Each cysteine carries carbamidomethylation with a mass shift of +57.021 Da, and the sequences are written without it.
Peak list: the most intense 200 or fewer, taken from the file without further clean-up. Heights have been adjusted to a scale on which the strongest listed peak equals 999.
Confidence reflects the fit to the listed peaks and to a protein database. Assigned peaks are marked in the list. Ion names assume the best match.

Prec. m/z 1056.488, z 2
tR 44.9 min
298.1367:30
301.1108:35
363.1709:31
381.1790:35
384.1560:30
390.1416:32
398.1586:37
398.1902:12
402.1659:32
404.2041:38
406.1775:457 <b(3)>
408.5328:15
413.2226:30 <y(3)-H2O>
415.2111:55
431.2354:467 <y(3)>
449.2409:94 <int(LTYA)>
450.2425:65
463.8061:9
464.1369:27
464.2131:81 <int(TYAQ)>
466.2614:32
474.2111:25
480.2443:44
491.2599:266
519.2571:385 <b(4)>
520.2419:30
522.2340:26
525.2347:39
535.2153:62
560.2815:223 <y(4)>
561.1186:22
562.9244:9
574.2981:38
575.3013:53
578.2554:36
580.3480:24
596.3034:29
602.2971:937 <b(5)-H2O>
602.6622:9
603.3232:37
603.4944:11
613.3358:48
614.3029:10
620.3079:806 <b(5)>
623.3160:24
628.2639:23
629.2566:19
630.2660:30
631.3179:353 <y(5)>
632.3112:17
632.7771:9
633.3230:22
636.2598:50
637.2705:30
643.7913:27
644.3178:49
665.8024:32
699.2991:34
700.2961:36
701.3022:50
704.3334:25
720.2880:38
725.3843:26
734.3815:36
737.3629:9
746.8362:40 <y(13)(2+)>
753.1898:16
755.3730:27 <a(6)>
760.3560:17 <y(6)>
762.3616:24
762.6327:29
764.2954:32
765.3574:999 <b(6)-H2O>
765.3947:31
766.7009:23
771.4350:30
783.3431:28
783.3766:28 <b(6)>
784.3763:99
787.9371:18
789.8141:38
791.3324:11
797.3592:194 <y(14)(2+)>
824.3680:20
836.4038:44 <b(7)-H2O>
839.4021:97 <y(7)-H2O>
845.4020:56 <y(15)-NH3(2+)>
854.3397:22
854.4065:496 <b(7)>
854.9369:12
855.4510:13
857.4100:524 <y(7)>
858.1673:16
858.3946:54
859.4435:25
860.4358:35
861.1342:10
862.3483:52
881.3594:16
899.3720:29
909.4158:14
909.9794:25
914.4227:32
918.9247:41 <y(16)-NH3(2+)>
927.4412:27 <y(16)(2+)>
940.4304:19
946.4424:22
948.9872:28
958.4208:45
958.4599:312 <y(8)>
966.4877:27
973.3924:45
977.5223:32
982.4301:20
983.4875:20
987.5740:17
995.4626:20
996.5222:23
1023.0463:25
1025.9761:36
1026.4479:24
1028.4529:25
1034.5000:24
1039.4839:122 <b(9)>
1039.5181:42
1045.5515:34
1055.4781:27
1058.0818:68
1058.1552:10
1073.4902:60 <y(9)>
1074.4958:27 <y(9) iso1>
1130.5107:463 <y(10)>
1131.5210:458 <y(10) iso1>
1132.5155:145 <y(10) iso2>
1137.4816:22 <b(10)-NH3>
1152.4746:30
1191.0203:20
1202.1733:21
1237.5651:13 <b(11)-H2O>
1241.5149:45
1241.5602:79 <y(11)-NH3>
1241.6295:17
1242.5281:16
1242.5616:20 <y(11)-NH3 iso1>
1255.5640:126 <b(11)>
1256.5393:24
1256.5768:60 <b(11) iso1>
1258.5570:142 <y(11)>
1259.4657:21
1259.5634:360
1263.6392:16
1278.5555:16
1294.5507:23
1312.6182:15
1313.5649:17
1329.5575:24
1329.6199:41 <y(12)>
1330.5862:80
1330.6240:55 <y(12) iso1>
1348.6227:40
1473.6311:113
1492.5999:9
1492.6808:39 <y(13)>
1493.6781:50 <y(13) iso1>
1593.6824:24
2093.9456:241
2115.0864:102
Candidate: (pyro)-QFFLTYAQGDTPEAEQQR
Estimated probability: 99%
Modified residues: cyclisation to pyroglutamate on the N-terminus; Intensity explained: 65%

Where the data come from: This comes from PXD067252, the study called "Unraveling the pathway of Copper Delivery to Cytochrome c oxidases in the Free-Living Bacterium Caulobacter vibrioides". Organism: Caulobacter vibrioides NA1000. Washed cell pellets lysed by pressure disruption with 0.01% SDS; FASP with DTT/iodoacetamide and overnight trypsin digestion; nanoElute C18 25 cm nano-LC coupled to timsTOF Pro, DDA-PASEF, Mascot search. Recorded for this sample: strain: NA1000; material: whole cells. Protease: trypsin. Which instrument? timsTOF Pro.